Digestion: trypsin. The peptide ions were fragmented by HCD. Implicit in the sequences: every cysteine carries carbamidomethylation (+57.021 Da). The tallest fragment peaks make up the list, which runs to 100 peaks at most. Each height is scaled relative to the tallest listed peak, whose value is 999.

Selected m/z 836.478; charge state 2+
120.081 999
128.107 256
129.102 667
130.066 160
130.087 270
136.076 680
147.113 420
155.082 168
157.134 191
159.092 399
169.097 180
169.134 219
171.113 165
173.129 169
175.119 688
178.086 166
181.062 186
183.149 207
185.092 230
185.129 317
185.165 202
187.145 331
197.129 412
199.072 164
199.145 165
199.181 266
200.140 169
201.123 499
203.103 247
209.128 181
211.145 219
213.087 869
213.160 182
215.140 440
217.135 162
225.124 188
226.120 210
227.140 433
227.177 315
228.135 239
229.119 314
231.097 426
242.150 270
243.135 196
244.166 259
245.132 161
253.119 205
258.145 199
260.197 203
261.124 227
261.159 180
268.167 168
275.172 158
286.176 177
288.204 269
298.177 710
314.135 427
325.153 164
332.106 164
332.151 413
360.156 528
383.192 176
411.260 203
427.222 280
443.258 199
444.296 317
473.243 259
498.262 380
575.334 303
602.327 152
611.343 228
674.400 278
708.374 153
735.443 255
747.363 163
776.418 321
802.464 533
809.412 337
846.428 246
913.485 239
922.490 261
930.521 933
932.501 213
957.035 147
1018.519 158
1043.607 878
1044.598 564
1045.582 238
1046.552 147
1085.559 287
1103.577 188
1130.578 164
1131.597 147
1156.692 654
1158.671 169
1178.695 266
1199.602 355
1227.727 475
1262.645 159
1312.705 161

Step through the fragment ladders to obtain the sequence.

The precursor at m/z 836.478 with charge 2+ has a neutral mass of 1670.941 Da.

y ladder (C-terminus first), start = water + proton (19.018):
y1 175.119: +156.101 = R
y2 288.204: +113.085 = L/I
y(n) 444.296: +156.092 = a gap consistent with R, or G + V
y(n) 575.334: +131.038 = M
y(n) 674.400: +99.066 = V
y(n) 802.464: +128.064 = Q
y(n) 930.521: +128.057 = Q
y(n) 1043.607: +113.086 = L/I
y(n) 1156.692: +113.085 = L/I
y(n) 1227.727: +71.035 = A
Spacing between the final y ion and MH+: 444.22 = a gap that this step does not resolve

The b series is read from the N-terminus and starts from a proton (1.007):
b2 231.097: +230.090 = a gap consistent with E + T, or M + V
b3 332.151: +101.054 = T

Between the cleavages of b 332.151 and y 1227.727, by the precursor mass: 113.08 = L/I

So far the sequence reads (230.090 Da)TLALLQQVM(156.092 Da)LR, with masses in place of the unread parts. Mass does not tell L from I, so L stands for either.

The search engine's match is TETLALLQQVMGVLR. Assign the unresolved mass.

- TE: calculated 230.090, observed 230.090
- GV: calculated 156.090, observed 156.092
Peptide mass: 1670.939 Da (calculated).

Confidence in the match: very high, 99%
Identified fragments: y1 at 175.119 | y2 at 288.204 | y4 at 444.296 | y5 at 575.334 | y6 at 674.400 | y7 at 802.464 | y8 at 930.521 | y9 at 1043.607 | y10 at 1156.692 | y11 at 1227.727 | b2 at 231.097 | b3 at 332.151 | y8-NH3 at 913.485 | b2-H2O at 213.087 | b3-H2O at 314.135 | b4-H2O at 427.222 | b5-H2O at 498.262 | b6-H2O at 611.343 | a2 at 203.103 | int. TLA-H2O at 268.167 | int. TLA at 286.176